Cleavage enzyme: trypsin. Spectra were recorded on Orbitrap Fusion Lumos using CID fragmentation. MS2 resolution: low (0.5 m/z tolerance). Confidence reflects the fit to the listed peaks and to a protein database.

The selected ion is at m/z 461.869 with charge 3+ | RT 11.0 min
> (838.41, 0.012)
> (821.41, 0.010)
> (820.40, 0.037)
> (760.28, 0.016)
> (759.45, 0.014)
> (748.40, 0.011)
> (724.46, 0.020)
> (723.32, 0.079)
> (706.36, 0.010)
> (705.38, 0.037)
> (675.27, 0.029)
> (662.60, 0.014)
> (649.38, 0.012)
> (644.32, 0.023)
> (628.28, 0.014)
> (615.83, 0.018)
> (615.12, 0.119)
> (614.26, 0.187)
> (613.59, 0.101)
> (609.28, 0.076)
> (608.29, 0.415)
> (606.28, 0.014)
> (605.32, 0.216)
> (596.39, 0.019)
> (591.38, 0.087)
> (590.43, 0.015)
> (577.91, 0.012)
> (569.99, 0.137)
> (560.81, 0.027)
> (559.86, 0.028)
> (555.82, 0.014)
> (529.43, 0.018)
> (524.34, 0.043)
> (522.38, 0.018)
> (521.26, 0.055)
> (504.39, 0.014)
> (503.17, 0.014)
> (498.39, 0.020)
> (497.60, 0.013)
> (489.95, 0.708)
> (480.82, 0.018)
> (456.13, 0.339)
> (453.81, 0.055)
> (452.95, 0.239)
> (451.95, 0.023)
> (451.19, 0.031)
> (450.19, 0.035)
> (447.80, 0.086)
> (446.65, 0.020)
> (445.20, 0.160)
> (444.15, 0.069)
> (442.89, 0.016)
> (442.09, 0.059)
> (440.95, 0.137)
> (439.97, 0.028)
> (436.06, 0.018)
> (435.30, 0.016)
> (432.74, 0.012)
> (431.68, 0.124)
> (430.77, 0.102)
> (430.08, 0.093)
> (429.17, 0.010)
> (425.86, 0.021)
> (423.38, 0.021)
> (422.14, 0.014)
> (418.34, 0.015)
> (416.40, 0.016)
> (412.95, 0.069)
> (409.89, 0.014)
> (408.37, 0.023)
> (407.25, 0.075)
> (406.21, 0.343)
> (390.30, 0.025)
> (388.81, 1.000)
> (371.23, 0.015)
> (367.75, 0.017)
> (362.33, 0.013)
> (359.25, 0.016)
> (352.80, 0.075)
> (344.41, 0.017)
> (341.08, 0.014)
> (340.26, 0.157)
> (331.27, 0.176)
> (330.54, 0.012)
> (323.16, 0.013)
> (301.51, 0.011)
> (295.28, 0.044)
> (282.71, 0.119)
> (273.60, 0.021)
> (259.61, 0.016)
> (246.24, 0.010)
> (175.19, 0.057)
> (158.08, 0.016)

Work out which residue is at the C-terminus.
That is arginine (R).

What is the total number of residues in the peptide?
Its length is 9 residues.

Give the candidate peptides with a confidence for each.
#1 (tmt)-C(cam)RDDSDC(cam)AR [0.99]

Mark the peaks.
175.19 y1
331.27 b3++
388.81 b4++
390.30 b1
406.21 y3
407.25 y3 13C
456.13 p-H2O+++
489.95 b6++
521.26 y4
522.38 y4 13C
569.99 b7++
605.32 b8++
608.29 y5
609.28 y5 13C
644.32 b3-NH3
723.32 y6
724.46 y6 13C

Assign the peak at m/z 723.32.
Assignment for m/z 723.32: y6, i.e. the last 6 residues (DSDCAR), charge 1+.

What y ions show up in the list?
y1, y3, y4, y5 and y6.

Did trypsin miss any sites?
The enzyme failed to cut after R2, giving a count of 1.

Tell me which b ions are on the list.
b1, b3, b4, b6, b7 and b8.